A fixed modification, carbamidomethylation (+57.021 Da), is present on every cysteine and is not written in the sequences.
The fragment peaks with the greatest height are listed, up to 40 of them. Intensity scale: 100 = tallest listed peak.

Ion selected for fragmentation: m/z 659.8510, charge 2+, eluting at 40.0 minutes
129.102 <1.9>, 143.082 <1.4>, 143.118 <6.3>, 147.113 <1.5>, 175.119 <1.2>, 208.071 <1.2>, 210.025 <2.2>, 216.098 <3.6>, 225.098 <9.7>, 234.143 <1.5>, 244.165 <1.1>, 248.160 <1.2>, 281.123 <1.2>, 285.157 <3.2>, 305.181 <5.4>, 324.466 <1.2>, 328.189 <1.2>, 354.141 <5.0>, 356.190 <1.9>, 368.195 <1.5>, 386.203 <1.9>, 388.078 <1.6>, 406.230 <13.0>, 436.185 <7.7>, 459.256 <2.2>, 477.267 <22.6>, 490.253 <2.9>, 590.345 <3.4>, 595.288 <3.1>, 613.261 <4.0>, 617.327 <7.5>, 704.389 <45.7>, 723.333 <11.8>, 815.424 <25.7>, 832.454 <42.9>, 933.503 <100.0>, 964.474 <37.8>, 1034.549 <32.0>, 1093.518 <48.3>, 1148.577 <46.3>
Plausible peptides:
  GLNTTQNIATGTK	0.99
Modified residues: none | Molecular formula: C54H95N17O21 | Theoretical neutral mass: 1317.6888 Da | Precursor error: -1.1 ppm | Explained intensity: 71% | Backbone bonds with an ion: 11 of 12 | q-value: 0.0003 | Termini: one end was not made by the enzyme | Residues whose order the peaks leave open: G1-L2
Peaks accounted for: 147.113: y1, 248.160: y2, 305.181: y3, 406.230: y4, 477.267: y5, 590.345: y6, 704.389: y7, 832.454: y8, 933.503: y9, 1034.549: y10, 1148.577: y11, 285.157: b3, 386.203: b4, 129.102: y1-H2O, 459.256: y5-H2O, 815.424: y8-NH3, 368.195: b4-H2O, 143.118: a2, 216.098: internal NT, 356.190: internal QNI

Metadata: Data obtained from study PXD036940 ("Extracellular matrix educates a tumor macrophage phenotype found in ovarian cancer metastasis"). Species: Homo sapiens. Sample conditions: clinical group: ovarian cancer metastasis; extract: ECM enrichment, urea solubilization, trypsin digest. The digest was prepared with trypsin. Which instrument? Q Exactive.